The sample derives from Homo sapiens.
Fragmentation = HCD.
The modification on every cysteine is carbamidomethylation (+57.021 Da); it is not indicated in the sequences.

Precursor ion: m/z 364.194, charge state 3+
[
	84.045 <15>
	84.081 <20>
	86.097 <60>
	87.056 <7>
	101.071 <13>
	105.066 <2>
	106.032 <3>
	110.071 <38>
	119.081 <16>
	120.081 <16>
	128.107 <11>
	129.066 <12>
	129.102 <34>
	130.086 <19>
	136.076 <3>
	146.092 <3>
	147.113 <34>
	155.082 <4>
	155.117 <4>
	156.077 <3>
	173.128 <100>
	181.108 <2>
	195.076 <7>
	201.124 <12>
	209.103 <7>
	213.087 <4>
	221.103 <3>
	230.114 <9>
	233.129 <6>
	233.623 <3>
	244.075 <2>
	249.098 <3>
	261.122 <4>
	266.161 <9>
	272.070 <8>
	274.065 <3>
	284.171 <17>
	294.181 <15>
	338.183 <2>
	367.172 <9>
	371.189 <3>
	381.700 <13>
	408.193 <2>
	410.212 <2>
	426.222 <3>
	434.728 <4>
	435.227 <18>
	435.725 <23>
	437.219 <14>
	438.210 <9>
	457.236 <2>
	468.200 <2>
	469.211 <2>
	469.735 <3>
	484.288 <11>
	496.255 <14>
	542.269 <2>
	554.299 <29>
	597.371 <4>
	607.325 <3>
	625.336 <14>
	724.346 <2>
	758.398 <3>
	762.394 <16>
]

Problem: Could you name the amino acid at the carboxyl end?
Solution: It is lysine (K).

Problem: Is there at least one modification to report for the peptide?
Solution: No.

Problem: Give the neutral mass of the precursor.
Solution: The expression (m/z − 1.00728) × 3 evaluates to 1089.560 Da.

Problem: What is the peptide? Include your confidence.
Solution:
- VTQHAPYFK (99%)

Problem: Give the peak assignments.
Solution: 147.113 -> y1, 294.181 -> y2, 554.299 -> y4, 625.336 -> y5, 762.394 -> y6, 381.700 -> y6++, 496.255 -> y8++, 201.124 -> b2, 233.623 -> b4++, 129.102 -> y1-H2O, 130.086 -> y1-NH3, 437.219 -> y7-NH3++, 173.128 -> a2, 181.108 -> int. HA-CO, 209.103 -> int. HA, 230.114 -> int. TQ, 233.129 -> int. PY-CO, 261.122 -> int. PY, 367.172 -> int. TQH, 408.193 -> int. PYF, 438.210 -> int. TQHA, 84.045 -> immonium Q-NH3, 84.081 -> immonium K-NH3, 101.071 -> immonium Q, 110.071 -> immonium H, 120.081 -> immonium F, 136.076 -> immonium Y